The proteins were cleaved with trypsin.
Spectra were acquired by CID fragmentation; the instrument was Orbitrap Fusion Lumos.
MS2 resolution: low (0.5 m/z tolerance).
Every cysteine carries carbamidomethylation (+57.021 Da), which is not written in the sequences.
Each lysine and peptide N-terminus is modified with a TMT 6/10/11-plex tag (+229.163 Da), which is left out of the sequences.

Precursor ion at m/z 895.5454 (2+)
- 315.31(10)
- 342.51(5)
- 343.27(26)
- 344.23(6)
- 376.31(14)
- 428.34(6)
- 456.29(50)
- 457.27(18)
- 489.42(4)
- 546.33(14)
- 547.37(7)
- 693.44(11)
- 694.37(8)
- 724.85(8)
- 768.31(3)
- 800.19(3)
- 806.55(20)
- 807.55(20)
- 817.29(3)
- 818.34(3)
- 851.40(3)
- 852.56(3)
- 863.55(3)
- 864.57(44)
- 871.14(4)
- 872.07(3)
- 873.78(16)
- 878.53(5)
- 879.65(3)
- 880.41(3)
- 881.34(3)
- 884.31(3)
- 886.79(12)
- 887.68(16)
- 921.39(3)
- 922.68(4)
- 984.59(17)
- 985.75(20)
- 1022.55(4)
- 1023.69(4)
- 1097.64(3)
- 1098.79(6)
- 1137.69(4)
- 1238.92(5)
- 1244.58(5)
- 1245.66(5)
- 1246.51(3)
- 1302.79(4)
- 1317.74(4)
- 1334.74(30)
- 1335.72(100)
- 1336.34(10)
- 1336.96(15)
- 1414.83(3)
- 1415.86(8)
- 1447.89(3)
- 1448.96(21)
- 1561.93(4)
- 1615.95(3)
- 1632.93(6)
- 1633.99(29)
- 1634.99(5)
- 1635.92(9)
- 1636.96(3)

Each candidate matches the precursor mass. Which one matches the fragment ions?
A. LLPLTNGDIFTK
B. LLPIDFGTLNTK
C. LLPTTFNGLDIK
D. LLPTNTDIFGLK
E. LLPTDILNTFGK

Selected: D, LLPTNTDIFGLK.

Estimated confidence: 99%
Ions assigned:
- a1, 315.31
- b1, 343.27
- y1, 376.31
- a2, 428.34
- b2, 456.29
- b2 isotope, 457.27
- y2, 489.42
- y3, 546.33
- y4, 693.44
- y5, 806.55
- parent-H2O 2+, 886.79
- b7, 984.59
- y7, 1022.55
- b8, 1097.64
- b9, 1244.58
- y10-NH3, 1317.74
- y10, 1334.74
- b11, 1414.83
- y11, 1447.89